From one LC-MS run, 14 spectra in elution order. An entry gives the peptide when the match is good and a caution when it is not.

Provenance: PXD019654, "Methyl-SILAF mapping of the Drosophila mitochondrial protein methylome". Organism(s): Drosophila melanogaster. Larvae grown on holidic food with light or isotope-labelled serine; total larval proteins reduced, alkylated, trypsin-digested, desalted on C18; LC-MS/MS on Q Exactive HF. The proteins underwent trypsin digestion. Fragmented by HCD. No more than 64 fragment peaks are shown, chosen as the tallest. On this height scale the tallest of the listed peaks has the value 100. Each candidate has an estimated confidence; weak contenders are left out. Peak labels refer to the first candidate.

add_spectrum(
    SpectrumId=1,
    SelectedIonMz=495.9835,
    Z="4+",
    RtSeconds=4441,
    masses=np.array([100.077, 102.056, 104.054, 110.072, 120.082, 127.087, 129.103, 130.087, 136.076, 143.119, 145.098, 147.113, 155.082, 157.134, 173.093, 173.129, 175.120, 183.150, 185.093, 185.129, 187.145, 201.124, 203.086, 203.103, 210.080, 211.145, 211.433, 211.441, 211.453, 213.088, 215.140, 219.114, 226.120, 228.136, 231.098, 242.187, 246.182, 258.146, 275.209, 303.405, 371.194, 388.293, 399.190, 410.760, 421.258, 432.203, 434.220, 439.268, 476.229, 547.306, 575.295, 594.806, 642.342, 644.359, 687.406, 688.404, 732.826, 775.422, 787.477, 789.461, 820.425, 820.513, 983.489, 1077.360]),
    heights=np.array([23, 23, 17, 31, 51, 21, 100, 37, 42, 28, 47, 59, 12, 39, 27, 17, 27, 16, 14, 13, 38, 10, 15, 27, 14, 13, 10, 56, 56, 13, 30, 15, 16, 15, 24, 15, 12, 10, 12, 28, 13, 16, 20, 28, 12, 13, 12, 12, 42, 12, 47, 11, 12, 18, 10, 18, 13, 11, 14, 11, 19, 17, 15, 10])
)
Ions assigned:
  102.056 E immonium
  104.054 M immonium
  110.072 H immonium
  129.103 y_1-H2O
  130.087 y_1-NH3
  136.076 Y immonium
  145.098 a_2
  147.113 y_1
  155.082 b_2-H2O
  173.093 b_2
  275.209 y_2
  388.293 y_3
  732.826 y_12^2
  820.425 y_7
  983.489 y_8
Sequence: ATETLNDDHYGMEDIKK picked at isotope +1 (confidence 0.90)
Modifications: none
Formula: C83H130N22O32S
Neutral mass: 1979.905 Da (M+1 peak)

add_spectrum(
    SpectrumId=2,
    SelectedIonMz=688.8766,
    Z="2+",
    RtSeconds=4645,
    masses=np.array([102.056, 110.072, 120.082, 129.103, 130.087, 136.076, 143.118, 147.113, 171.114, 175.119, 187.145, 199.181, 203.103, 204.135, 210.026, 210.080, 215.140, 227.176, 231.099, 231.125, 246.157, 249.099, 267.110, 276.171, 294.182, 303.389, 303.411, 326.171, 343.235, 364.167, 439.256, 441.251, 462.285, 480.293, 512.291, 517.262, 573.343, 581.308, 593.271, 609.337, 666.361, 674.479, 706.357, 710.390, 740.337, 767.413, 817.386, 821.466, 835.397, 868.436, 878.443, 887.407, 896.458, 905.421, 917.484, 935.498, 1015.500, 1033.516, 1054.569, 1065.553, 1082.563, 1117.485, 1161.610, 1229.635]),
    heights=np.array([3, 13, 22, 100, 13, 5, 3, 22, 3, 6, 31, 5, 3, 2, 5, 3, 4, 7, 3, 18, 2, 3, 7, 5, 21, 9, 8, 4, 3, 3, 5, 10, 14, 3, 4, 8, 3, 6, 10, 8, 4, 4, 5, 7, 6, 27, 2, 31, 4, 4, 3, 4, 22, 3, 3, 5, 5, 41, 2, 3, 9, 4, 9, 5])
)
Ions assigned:
  102.056 E immonium
  110.072 H immonium
  120.082 F immonium
  129.103 y_1-H2O
  130.087 y_1-NH3
  147.113 y_1
  187.145 a_2
  215.140 b_2
  249.099 int(HE-H2O)
  267.110 int(HE)
  276.171 y_2-H2O
  294.182 y_2
  343.235 b_3
  441.251 y_3
  462.285 b_4-H2O
  480.293 b_4
  512.291 y_4
  517.262 y_9^2
  581.308 y_10^2
  609.337 b_5
  666.361 b_6
  710.390 y_6
  767.413 y_7
  878.443 y_8-H2O
  896.458 y_8
  917.484 b_9-H2O
  935.498 b_9
  1015.500 y_9-H2O
  1033.516 y_9
  1054.569 a_10
  1082.563 b_10
  1161.610 y_10
  1229.635 b_11
Sequence: TLKHEGPTAFFK picked at isotope +1 (confidence 0.99)
Modifications: none
Formula: C65H98N16O17
Neutral mass: 1375.739 Da (M+1 peak)

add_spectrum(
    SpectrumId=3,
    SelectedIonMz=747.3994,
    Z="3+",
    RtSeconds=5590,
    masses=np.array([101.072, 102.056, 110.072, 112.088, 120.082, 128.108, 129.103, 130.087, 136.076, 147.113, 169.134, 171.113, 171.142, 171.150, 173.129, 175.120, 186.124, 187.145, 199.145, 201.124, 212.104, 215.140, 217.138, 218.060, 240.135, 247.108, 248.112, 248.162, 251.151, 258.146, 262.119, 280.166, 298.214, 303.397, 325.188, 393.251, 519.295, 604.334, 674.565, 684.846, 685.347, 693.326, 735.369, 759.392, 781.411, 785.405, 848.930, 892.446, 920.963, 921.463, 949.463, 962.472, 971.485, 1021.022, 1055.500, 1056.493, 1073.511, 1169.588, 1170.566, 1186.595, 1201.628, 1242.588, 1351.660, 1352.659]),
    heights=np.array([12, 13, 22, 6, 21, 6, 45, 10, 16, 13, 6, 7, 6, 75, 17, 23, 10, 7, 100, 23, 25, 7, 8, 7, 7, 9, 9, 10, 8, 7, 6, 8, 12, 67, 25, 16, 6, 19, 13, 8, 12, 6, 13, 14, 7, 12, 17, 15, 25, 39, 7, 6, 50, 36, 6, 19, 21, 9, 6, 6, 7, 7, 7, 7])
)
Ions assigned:
  112.088 R-NH3 immonium
  171.150 a_2
  175.120 y_1
  199.145 b_2
  240.135 int(VTG-H2O)
  258.146 int(VTG)
  298.214 b_3
  604.334 y_4
  684.846 y_12^2
  685.347 y_12^2 13C
  735.369 y_13^2
  848.930 y_16^2
  892.446 y_17^2
  920.963 y_18^2
  921.463 y_18^2 13C
  962.472 y_19-H2O^2
  971.485 y_19^2
  1021.022 y_20^2
  1351.660 y_12-NH3
  1352.659 y_12-NH3 13C
Sequence: VVVTGSGAVTPLGNNGPDSWRR picked at isotope +1 (confidence 0.90)
Modifications: none
Formula: C96H155N31O31
Neutral mass: 2239.176 Da (M+1 peak)

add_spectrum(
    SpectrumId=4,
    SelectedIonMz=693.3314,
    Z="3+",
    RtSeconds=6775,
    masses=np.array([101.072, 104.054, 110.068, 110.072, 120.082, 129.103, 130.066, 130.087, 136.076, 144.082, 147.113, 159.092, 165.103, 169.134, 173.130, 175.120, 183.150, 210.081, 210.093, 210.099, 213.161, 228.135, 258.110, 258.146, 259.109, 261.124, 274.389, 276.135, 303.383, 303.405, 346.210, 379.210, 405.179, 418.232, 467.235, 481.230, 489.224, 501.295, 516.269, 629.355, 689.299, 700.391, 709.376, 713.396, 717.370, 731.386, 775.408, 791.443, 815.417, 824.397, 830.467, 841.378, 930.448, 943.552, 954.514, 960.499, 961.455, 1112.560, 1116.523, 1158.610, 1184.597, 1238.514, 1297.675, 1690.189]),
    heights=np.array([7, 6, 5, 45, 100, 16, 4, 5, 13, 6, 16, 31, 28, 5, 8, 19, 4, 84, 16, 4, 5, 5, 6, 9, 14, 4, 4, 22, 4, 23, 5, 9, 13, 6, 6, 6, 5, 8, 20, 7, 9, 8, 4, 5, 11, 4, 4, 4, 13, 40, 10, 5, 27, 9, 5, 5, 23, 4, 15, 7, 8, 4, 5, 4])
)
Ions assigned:
  110.072 H immonium
  120.082 F immonium
  136.076 Y immonium
  159.092 W immonium
  175.120 y_1
  379.210 y_3
  481.230 b_7^2
  516.269 y_4
  629.355 y_5
  689.299 b_10^2
  700.391 y_6
  709.376 b_5
  815.417 y_7
  824.397 b_6
  841.378 b_13-NH3^2
  930.448 y_8
  961.455 b_7
  1116.523 y_9
Sequence: LRYEFDHWDDAIHGFR picked at isotope +1 (confidence 0.99)
Modifications: none
Formula: C96H129N27O26
Neutral mass: 2076.972 Da (M+1 peak)

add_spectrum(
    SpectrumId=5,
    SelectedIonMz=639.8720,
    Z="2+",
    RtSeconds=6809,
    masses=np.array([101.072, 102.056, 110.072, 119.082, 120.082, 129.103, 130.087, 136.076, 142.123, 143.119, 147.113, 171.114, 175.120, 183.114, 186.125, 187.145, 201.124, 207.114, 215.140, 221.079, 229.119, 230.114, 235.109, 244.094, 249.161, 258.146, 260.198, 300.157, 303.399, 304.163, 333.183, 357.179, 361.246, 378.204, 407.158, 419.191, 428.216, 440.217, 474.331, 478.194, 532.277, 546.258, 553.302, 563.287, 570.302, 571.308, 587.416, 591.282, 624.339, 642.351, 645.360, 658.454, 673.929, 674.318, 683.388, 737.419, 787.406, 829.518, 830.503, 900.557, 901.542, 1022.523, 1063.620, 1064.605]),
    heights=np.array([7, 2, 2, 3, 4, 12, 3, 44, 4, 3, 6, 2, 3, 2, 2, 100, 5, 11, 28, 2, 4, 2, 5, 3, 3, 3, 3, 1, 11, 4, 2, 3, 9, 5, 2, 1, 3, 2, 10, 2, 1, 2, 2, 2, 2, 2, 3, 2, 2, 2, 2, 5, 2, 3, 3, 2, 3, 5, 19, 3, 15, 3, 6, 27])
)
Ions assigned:
  129.103 y_1-H2O
  130.087 y_1-NH3
  136.076 Y immonium
  147.113 y_1
  187.145 a_2
  207.114 int(YA-CO)
  215.140 b_2
  235.109 int(YA)
  244.094 int(AGN[Deamidated])
  260.198 y_2
  300.157 int(N[Deamidated]AI)
  357.179 int(GN[Deamidated]AI)
  361.246 y_3
  378.204 b_3
  407.158 int(YAGN[Deamidated])
  474.331 y_4
  587.416 y_5
  658.454 y_6
  674.318 b_7-H2O
  787.406 b_8-H2O
  830.503 y_8
  901.542 y_9
  1064.605 y_10
Sequence: TIYAGN[Deamidated]AILTLK (confidence 0.98)
Modifications: deamidation on N6
Formula: C59H99N13O18
Mass error: +5.0 ppm
Neutral mass: 1277.729 Da

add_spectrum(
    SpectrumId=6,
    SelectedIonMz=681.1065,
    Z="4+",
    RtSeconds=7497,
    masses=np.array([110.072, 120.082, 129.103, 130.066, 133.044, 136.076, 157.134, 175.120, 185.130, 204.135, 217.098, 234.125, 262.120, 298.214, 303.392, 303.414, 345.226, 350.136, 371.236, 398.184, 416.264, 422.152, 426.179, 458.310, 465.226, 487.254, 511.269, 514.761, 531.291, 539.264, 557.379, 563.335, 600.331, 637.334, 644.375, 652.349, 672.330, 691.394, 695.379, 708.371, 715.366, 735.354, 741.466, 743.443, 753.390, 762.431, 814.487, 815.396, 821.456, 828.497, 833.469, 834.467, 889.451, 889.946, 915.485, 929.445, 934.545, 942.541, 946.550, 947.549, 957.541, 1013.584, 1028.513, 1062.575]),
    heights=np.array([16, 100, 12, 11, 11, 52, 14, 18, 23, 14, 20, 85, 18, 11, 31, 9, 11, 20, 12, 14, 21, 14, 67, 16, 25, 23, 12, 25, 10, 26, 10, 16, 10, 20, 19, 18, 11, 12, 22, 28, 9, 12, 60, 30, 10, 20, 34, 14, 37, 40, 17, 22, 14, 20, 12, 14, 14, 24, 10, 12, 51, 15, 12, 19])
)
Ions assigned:
  110.072 H immonium
  136.076 Y immonium
  175.120 y_1
  345.226 y_3
  371.236 y_7^2
  458.310 y_4
  465.226 b_8^2
  514.761 b_9^2
  557.379 y_5
  672.330 b_12^2
  735.354 b_14-H2O^2
  741.466 y_7
  815.396 b_7
  828.497 y_8
  929.445 b_8
  957.541 y_9
  1028.513 b_9
Sequence: RGHMYAVNVLDSSGYIESPSVILGR picked at isotope +1 (confidence 0.90)
Modifications: none
Formula: C119H190N34O37S
Neutral mass: 2720.397 Da (M+1 peak)

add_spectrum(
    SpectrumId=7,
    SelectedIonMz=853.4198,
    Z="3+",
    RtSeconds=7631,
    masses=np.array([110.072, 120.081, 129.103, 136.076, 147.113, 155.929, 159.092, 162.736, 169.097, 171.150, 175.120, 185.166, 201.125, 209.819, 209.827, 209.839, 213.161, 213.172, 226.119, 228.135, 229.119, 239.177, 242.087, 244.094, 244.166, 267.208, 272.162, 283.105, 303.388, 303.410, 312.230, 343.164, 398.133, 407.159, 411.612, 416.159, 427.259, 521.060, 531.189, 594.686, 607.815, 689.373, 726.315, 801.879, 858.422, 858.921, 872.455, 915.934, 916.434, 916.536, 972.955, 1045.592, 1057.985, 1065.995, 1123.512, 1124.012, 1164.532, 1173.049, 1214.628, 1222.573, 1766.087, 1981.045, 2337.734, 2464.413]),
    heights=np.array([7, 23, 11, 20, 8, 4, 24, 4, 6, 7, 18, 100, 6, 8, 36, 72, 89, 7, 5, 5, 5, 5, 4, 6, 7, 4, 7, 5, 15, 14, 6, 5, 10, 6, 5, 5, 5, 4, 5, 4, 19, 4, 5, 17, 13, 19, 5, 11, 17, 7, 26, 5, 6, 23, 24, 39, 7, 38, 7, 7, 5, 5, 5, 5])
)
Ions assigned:
  110.072 H immonium
  120.081 F immonium
  159.092 W immonium
  175.120 y_1
  185.166 a_2
  201.125 int(DI-CO)
  213.161 b_2
  228.135 int(NI)
  229.119 int(DI)
  312.230 b_3
  343.164 int(NDI)
  416.159 int(DWN)
  427.259 b_4
  531.189 int(DWND)
  607.815 y_9^2
  801.879 y_13^2
  858.422 y_14^2
  858.921 y_14^2 13C
  872.455 y_6
  915.934 y_15^2
  916.434 y_15^2 13C
  972.955 y_16^2
  1065.995 y_17^2
  1123.512 y_18^2
  1124.012 y_18^2 13C
  1164.532 y_19-NH3^2
  1173.049 y_19^2
  1214.628 y_9
  1222.573 y_20^2
Sequence: IVVDWNDIGSEDGREFHNIWR picked at isotope +1 (confidence 0.99)
Modifications: none
Formula: C114H165N33O35
Neutral mass: 2557.238 Da (M+1 peak)

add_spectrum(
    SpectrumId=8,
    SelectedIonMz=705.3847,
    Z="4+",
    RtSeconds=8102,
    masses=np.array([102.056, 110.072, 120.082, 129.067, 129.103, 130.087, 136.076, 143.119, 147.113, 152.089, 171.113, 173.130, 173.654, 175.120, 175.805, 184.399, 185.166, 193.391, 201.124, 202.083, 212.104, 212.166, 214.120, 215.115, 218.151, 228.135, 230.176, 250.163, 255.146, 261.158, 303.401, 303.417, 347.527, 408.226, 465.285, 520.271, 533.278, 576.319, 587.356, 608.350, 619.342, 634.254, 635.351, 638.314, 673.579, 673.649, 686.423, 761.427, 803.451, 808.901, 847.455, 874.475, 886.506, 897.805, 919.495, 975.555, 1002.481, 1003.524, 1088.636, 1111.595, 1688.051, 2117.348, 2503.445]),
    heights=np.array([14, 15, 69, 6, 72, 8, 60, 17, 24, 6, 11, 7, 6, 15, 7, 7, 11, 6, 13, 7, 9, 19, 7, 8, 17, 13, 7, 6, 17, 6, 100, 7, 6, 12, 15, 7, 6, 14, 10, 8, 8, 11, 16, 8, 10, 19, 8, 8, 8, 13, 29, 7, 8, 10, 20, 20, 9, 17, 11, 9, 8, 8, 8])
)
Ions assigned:
  120.082 F immonium
  129.103 y_1-H2O
  130.087 y_1-NH3
  147.113 y_1
  201.124 y_2-NH3
  218.151 y_2
  619.342 y_6
  638.314 b_11^2
  808.901 b_15^2
  847.455 y_8
  975.555 y_9
  1088.636 y_10
Sequence: KPGMTRDDLFNVNAGIIKDISNSIAK picked at isotope +1 (confidence 0.90)
Modifications: none
Formula: C122H205N35O39S
Neutral mass: 2817.510 Da (M+1 peak)

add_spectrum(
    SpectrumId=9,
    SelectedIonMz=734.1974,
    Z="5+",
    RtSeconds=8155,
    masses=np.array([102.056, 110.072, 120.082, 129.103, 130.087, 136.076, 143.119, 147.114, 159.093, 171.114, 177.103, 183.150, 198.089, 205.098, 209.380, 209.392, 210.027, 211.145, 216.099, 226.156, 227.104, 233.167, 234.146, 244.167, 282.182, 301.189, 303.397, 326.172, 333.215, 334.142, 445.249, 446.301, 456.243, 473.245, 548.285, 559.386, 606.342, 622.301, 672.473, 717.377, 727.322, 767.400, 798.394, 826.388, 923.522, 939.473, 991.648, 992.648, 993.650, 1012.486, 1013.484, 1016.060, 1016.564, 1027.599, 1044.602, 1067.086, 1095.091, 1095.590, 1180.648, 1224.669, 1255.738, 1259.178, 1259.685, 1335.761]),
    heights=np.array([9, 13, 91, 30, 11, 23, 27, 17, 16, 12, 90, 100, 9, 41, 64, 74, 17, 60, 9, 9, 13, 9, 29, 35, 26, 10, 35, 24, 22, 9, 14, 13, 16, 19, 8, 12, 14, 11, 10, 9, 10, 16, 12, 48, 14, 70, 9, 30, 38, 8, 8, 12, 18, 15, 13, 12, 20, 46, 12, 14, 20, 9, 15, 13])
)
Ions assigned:
  102.056 E immonium
  110.072 H immonium
  120.082 F immonium
  129.103 y_1-H2O
  130.087 y_1-NH3
  136.076 Y immonium
  147.114 y_1
  159.093 W immonium
  177.103 a_2
  198.089 int(ASG-H2O)
  205.098 b_2
  216.099 int(ASG)
  234.146 y_2
  282.182 int(PLA)
  333.215 y_3
  334.142 b_3
  446.301 y_4
  559.386 y_5
  672.473 y_6
  727.322 b_7
  798.394 a_8
  826.388 b_8
  939.473 b_9
  1016.060 y_17^2
  1016.564 y_17^2 13C
  1044.602 y_9
  1095.091 y_19^2
  1095.590 y_19^2 13C
  1259.178 y_23^2
  1259.685 y_23^2 13C
  1335.761 y_11
Sequence: GFEAGQHVIPLASGLGTWTTHAVYKEDQLLIVSK picked at isotope +1 (confidence 0.90)
Modifications: none
Formula: C168H261N43O49
Neutral mass: 3665.951 Da (M+1 peak)

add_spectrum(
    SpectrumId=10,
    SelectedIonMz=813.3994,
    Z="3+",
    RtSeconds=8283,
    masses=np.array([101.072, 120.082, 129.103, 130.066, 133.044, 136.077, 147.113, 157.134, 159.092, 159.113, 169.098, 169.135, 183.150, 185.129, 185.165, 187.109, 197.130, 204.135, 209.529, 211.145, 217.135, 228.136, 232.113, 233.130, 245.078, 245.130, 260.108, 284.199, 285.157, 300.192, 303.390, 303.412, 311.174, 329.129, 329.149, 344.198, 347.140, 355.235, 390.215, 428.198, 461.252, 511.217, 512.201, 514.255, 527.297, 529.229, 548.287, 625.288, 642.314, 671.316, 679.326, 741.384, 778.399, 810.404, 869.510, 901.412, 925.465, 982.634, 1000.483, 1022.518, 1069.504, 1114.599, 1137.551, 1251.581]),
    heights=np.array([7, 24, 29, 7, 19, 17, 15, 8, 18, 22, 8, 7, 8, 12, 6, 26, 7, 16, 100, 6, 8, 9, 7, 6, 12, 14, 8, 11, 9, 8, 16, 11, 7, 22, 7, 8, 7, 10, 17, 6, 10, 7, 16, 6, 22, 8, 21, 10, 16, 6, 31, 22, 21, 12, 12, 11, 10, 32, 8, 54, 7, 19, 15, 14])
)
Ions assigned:
  101.072 a_1
  120.082 F immonium
  129.103 y_1-H2O
  133.044 C(cam) immonium
  147.113 y_1
  159.092 W immonium
  187.109 y_2-NH3
  204.135 y_2
  217.135 int(PF-CO)
  232.113 int(VC[Carbamidomethyl]-CO)
  245.078 int(DE)
  245.130 int(PF)
  260.108 int(VC[Carbamidomethyl])
  285.157 b_3
  329.129 int(C[Carbamidomethyl]VS-H2O)
  329.149 int(VND)
  344.198 int(PFV)
  347.140 int(C[Carbamidomethyl]VS)
  390.215 y_3
  461.252 y_4
  511.217 b_5-H2O
  512.201 b_5-NH3
  529.229 b_5
  548.287 y_5
  625.288 b_6-NH3
  642.314 b_6
  679.326 y_6
  741.384 b_7
  778.399 y_7
  901.412 b_8
  925.465 y_8
  1000.483 b_9
  1022.518 y_9
  1069.504 b_10-H2O
  1137.551 y_10
  1251.581 y_11
Sequence: QGVDEIVC[Carbamidomethyl]VSVNDPFVMSAWGK picked at isotope +1 (confidence 0.99)
Modifications: carbamidomethylation on C8
Formula: C107H165N27O34S2
Neutral mass: 2437.176 Da (M+1 peak)

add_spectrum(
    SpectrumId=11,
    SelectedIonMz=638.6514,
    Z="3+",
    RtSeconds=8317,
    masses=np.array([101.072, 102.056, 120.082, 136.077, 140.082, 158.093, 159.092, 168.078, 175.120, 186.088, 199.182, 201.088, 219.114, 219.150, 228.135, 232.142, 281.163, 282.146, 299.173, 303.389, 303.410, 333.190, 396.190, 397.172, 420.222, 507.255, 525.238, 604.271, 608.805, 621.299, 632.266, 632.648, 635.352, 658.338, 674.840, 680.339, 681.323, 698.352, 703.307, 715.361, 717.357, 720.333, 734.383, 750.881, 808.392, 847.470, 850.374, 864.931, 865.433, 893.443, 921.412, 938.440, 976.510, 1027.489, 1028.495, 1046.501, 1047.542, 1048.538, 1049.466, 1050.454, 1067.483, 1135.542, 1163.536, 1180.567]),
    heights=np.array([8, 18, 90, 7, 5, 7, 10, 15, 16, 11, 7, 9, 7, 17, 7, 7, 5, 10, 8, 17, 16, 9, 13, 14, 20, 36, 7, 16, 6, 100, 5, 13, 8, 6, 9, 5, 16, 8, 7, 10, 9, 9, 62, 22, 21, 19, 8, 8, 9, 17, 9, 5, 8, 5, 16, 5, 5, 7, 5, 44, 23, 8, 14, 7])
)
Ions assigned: none
Sequence: not identified
Neutral mass: 1912.932 Da

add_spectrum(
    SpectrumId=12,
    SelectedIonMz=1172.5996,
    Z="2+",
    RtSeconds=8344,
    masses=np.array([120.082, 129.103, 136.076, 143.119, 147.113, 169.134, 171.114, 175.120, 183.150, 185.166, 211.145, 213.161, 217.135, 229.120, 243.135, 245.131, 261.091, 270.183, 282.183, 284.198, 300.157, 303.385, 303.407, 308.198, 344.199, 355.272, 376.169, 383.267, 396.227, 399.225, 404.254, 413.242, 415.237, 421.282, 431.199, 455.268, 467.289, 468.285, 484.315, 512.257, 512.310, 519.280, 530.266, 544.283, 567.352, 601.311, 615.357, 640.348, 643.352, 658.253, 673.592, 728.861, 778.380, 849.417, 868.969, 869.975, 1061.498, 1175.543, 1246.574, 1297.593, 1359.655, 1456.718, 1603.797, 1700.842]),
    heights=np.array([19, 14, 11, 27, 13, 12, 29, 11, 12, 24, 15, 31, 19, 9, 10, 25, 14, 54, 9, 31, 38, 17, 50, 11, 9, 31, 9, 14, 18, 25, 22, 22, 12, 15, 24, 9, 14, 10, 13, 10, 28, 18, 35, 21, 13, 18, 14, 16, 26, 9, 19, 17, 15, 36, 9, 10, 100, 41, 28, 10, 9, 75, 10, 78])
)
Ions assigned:
  120.082 F immonium
  129.103 y_1-H2O
  143.119 int(LG-CO)
  147.113 y_1
  171.114 int(LG)
  183.150 int(PL-CO)
  185.166 a_2
  211.145 int(PL)
  213.161 b_2
  217.135 int(PF-CO)
  243.135 int(IE)
  245.131 int(PF)
  261.091 int(EM)
  270.183 b_3
  282.183 int(PLA)
  284.198 int(LGI)
  300.157 int(GIE)
  355.272 a_4
  376.169 int(MPF)
  383.267 b_4
  396.227 int(PLAN)
  404.254 y_4
  413.242 int(LGIE)
  431.199 int(GIEM)
  455.268 int(PFPL)
  484.315 a_5
  512.310 b_5
  519.280 y_5
  615.357 a_6
  640.348 int(PFPLAN)
  643.352 b_6
  658.253 int(PDAC[Carbamidomethyl]VD)
  728.861 y_14^2
  778.380 y_7
  849.417 y_8
  1061.498 y_10
  1175.543 y_11
  1246.574 y_12
  1359.655 y_13
  1456.718 y_14
  1603.797 y_15
  1700.842 y_16
Sequence: VLGIEMPFPLANPDAC[Carbamidomethyl]VDSGLK picked at isotope +1 (confidence 0.99)
Modifications: carbamidomethylation on C16
Formula: C104H167N25O32S2
Neutral mass: 2343.185 Da (M+1 peak)

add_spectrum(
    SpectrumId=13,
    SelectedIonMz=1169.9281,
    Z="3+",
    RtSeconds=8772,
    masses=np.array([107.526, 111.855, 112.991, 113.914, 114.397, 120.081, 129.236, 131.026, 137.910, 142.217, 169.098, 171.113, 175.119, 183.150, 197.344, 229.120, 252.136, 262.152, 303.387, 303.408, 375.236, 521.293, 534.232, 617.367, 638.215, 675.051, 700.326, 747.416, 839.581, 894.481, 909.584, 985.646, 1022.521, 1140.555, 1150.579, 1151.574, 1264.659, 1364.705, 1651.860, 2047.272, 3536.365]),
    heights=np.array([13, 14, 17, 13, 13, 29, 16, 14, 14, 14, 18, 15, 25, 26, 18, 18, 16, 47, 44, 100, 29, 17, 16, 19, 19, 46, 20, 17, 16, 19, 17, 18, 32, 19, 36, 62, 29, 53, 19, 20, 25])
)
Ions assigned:
  120.081 F immonium
  175.119 y_1
  262.152 y_2
  375.236 y_3
  617.367 y_5
  700.326 b_7
  1022.521 y_8
  1150.579 y_9
  1151.574 y_9 13C
  1364.705 y_11
  1651.860 y_14
Sequence: STPTAQNPASWDAANLDISSITLQEFEEILSR picked at isotope +3 (confidence 0.85); else STPTAQNPASWDAAN[Deamidated]LDISSITLQEFEEILSR picked at isotope +2 (confidence 0.05)
Modifications: none
Formula: C152H238N40O55
Neutral mass: 3506.762 Da (M+3 peak)

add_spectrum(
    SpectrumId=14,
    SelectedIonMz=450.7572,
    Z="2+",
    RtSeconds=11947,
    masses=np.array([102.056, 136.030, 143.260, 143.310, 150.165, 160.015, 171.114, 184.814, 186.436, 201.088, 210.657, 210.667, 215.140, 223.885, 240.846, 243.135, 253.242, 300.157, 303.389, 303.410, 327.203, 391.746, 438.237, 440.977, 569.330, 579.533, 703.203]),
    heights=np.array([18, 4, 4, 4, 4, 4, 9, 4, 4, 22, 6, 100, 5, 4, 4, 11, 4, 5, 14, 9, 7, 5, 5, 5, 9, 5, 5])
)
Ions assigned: none
Sequence: unidentified
Neutral mass: 899.500 Da